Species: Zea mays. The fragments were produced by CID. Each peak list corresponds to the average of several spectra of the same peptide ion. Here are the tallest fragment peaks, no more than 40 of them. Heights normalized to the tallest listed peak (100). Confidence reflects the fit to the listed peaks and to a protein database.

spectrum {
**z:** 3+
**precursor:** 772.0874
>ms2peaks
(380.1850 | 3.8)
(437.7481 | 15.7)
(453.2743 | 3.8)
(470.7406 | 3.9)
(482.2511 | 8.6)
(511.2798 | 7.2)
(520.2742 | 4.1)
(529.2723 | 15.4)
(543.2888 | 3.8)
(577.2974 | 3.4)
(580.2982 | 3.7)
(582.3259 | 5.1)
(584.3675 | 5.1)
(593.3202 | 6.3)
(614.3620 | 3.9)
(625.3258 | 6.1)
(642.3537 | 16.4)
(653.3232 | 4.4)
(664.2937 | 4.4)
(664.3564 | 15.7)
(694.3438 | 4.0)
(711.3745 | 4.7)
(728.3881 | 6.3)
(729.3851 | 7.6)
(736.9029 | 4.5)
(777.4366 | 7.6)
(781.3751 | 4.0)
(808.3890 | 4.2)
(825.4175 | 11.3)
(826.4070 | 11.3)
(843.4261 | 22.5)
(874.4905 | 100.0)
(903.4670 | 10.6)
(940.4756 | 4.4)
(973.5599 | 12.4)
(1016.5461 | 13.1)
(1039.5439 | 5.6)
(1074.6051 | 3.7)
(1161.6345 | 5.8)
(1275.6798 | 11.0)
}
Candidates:
- ALVNMISNPVNSTVPIAAEVFK, 99%
Elemental formula: C104H172N26O31S
Matched intensity: 75%
Bonds covered: 13 of 21
Ions assigned: 437.7481 y8++ | 482.2511 int. PIAAE | 529.2723 b5 | 593.3202 y5 | 614.3620 a6 | 625.3258 b6-NH3 | 642.3537 b6 | 664.3564 y6 | 711.3745 b7-H2O | 729.3851 b7 | 777.4366 y7 | 825.4175 b8-H2O | 826.4070 b8-NH3 | 843.4261 b8 | 874.4905 y8 | 940.4756 b9 | 973.5599 y9 | 1039.5439 b10 | 1074.6051 y10 | 1161.6345 y11 | 1275.6798 y12